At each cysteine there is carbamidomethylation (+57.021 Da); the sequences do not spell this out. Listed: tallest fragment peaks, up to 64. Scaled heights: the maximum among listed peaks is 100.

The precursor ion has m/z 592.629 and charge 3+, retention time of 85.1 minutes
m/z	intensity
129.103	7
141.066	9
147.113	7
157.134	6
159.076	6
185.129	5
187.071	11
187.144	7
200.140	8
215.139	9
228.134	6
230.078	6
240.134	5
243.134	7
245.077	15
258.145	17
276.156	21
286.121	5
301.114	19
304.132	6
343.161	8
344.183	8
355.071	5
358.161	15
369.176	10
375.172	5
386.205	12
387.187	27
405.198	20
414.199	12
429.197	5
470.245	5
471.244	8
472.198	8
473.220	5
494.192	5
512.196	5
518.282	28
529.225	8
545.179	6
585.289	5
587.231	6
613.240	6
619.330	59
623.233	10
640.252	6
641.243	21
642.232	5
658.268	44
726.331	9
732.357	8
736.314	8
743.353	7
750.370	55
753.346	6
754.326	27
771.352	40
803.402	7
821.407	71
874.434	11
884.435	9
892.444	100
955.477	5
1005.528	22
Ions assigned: 147.113 = y1; 276.156 = y2; 405.198 = y3; 518.282 = y4; 619.330 = y5; 750.370 = y6; 821.407 = y7; 892.444 = y8; 1005.528 = y9; 187.071 = b2; 301.114 = b3; 414.199 = b4; 529.225 = b5; 658.268 = b6; 771.352 = b7; 884.435 = b8; 955.477 = b9; 129.103 = y1-H2O; 258.145 = y2-H2O; 387.187 = y3-H2O; 732.357 = y6-H2O; 803.402 = y7-H2O; 874.434 = y8-H2O; 512.196 = b5-NH3; 640.252 = b6-H2O; 641.243 = b6-NH3; 753.346 = b7-H2O; 754.326 = b7-NH3; 159.076 = a2; 386.205 = a4; 743.353 = a7; 157.134 = int(IA-CO); 185.129 = int(IA); 187.144 = int(TL-CO); 200.140 = int(NI-CO); 215.139 = int(TL); 228.134 = int(NI); 230.078 = int(DN); 243.134 = int(EI); 245.077 = int(DE); 286.121 = int(AMT-H2O); 304.132 = int(AMT); 343.161 = int(DNI); 344.183 = int(TLE); 358.161 = int(IDE); 375.172 = int(AAMT); 471.244 = int(IDEI)
Best hit: ADNIDEIIAAMTLEEK, 99%
Mods: none
Molecular formula: C75H126N18O29S
Intensity explained: 88%
Taxon: Segatella baroniae
Stretches of unproven order: A1-D2

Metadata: Origin (species): Segatella baroniae B14. The sample: strain: B14; material: cells; medium: M2-B. Proteolysis was carried out with trypsin. MS2 spectra: HCD, acquired on Q Exactive HF.